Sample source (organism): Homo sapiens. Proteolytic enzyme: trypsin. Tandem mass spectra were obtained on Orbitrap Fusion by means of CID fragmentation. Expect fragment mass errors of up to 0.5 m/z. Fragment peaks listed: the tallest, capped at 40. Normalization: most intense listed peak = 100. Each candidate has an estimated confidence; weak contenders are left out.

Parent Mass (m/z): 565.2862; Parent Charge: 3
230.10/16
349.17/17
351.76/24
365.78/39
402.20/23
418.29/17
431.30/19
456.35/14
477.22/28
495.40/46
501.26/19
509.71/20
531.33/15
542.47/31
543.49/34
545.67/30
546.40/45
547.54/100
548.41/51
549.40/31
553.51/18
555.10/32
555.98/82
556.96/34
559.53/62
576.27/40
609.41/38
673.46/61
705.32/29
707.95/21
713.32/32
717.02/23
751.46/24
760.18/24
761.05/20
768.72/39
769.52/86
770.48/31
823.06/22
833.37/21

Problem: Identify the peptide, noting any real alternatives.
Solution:
* (tmt)-SRQEMQEVQSSR (confidence 99%)

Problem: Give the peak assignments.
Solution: {"349.17": "y3 +SSR", "477.22": "y4 +Q", "576.27": "y5 +V", "705.32": "y6 +E", "833.37": "y7 +Q", "547.54": "y9²⁺ +EM", "365.78": "b4²⁺", "431.30": "b5²⁺ +M", "495.40": "b6²⁺ +Q", "609.41": "b8²⁺ +EV", "673.46": "b9²⁺ +Q", "717.02": "b10²⁺ +S", "760.18": "b11²⁺ +S", "707.95": "b10-H2O²⁺", "751.46": "b11-H2O²⁺"}

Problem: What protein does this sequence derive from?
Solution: Heterogeneous nuclear ribonucleoproteins A2/B1 (HNRNPA2B1, P22626), residues 189 to 200.

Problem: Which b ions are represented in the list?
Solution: b4, b5, b6, b8, b9, b10 and b11.

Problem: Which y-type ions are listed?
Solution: y3, y4, y5, y6, y7 and y9.